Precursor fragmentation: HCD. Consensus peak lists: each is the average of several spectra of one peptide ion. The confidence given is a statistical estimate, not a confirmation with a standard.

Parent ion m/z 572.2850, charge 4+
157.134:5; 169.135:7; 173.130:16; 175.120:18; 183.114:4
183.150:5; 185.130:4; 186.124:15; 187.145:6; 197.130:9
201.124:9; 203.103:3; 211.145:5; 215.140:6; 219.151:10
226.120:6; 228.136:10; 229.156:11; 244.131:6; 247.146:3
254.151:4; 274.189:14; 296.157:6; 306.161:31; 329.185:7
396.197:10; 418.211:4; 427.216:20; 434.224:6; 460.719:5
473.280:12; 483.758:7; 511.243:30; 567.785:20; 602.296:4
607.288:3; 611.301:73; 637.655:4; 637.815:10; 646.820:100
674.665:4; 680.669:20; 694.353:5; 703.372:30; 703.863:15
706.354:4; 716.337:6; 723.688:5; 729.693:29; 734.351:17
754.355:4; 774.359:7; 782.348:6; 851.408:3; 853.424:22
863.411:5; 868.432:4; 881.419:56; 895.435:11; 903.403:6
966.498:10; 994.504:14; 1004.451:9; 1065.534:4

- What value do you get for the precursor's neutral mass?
  It comes to 2285.111 Da, via (m/z − 1.00728) × 4.

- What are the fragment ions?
  y11²⁺ at 646.82 | y10²⁺ at 611.30 | b7 at 881.42 | y2 at 306.16 | y8²⁺ at 511.24 | y18³⁺ at 729.69 | a7 at 853.42 | y9²⁺ at 567.79 | y17³⁺ at 680.67 | y1 at 175.12 | b6 at 734.35 | internal SL-CO at 173.13 | b8 at 994.50 | a2 at 219.15 | a8 at 966.50 | y11-H2O²⁺ at 637.82 | y6²⁺ at 396.20 | internal LT-H2O at 197.13 | internal SL at 201.12 | y8-NH3 at 1004.45 | y6-NH3 at 774.36 | internal LT at 215.14 | y4²⁺ at 296.16 | y7-NH3 at 903.40 | internal LT-CO at 187.15 | b6-H2O at 716.34 | y12-H2O²⁺ at 694.35 | y7²⁺ at 460.72 | b7-H2O at 863.41 | internal LA-CO at 157.13 | y10-H2O²⁺ at 602.30 | a6 at 706.35 | b9 at 1065.53 | internal LA at 185.13 | internal SL-H2O at 183.11 | y16³⁺ at 637.66 | b2 at 247.15

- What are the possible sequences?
  VFERDSFLASLTEAEREMR
Posterior probability: 99%

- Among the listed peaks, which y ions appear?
  y1, y2, y4, y6, y7, y8, y9, y10, y11, y16, y17 and y18.

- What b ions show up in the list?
  b2, b6, b7, b8 and b9.

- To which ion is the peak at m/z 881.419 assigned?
  m/z 881.419 is b7: the first 7 residues (VFERDSF), charge 1+.

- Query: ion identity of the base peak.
  That peak, m/z 646.820, is y11²⁺: the last 11 residues (ASLTEAEREMR), charge 2+.